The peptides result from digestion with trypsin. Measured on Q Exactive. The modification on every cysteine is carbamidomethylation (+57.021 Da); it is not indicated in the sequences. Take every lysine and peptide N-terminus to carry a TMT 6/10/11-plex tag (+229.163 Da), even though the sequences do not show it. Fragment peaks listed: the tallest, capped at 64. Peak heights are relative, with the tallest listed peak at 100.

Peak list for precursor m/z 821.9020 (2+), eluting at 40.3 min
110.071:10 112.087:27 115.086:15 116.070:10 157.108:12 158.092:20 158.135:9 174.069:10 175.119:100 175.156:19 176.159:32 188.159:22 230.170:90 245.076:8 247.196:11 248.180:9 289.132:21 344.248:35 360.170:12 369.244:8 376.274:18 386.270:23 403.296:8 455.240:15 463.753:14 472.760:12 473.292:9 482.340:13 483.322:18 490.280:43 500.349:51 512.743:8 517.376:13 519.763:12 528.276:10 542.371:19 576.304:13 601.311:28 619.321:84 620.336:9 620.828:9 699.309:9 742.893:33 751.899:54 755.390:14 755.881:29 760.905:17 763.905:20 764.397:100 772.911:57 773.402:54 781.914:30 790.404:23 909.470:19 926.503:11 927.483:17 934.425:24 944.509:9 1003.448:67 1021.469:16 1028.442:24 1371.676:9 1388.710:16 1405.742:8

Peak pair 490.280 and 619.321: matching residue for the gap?
For a gap of 129.041, the match is glutamate (E), with residue mass 129.043.

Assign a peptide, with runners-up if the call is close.
* RRS(ph)AEDELAMR | 99%

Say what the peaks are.
175.12 = y1; 490.28 = y4; 619.32 = y5; 934.43 = y8; 386.27 = b1; 542.37 = b2; 512.74 = b6++; 157.11 = y1-H2O; 158.09 = y1-NH3; 289.13 = y2-NH3; 360.17 = y3-NH3; 601.31 = y5-H2O; 1003.45 = y9-H3PO4; 926.50 = b6-H3PO4; 463.75 = b6-H3PO4++; 528.28 = b7-H3PO4++; 620.34 = b9-H3PO4++; 772.91 = parent-H3PO4++; 112.09 = immonium R-NH3; 230.17 = cleaved tag

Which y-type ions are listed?
y1, y4, y5 and y8.

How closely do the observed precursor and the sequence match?
From the calculated m/z, 821.9003, an error of +2.0 ppm follows.

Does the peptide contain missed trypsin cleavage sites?
The peptide has 2, after R1 and R2.

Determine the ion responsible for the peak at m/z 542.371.
For m/z 542.371, the assignment is b2: the first 2 residues (RR), charge 1+.